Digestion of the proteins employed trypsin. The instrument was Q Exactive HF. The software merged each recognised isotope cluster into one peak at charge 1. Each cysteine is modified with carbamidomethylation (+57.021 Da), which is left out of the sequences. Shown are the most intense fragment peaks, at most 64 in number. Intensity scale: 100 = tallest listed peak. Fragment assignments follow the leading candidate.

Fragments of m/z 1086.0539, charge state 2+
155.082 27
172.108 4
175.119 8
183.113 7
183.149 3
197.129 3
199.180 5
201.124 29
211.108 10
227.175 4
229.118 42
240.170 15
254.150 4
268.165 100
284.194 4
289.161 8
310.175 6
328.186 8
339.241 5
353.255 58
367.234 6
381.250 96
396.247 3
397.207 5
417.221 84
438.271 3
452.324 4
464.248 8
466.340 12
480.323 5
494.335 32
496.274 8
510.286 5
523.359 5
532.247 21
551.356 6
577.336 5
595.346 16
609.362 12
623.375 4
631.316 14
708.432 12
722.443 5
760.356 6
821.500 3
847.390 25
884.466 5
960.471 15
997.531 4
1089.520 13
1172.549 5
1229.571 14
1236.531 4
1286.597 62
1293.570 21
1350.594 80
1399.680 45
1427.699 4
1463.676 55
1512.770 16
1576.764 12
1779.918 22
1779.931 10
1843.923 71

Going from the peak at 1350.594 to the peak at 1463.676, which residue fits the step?
The step is 113.082; leucine or isoleucine (L/I) has residue mass 113.084 and matches it.

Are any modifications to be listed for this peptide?
Yep: oxidation on M11.

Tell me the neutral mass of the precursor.
Neutral mass: 2170.093 Da; formula: (m/z − 1.00728) × 2.

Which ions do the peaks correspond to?
155.082: internal-PG
175.119: y1
197.129: internal-VP
199.180: internal-LI-CO
201.124: a2
211.108: b2-H2O
227.175: internal-LI
229.118: b2
254.150: internal-VPG
268.165: internal-PGL
284.194: internal-GLI
289.161: y2
310.175: b3-H2O
328.186: b3
367.234: internal-VPGL
381.250: internal-PGLI
417.221: y4
464.248: b5-H2O
494.335: internal-PGLII
532.247: y5
551.356: internal-PGLIIG
577.336: b6-H2O
595.346: b6
631.316: y6
708.432: b7
760.356: y7
847.390: y8
960.471: y9
1089.520: y10
1172.549: y11-CH4SO
1229.571: y12-CH4SO
1286.597: y13-CH4SO
1293.570: y12
1350.594: y13
1399.680: y14-CH4SO
1463.676: y14
1512.770: y15-CH4SO
1576.764: y15
1779.918: y18-CH4SO
1843.923: y18

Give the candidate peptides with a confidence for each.
#1 EVVPGLIIGGM[Oxidation]ELSEVDGANR (near certain)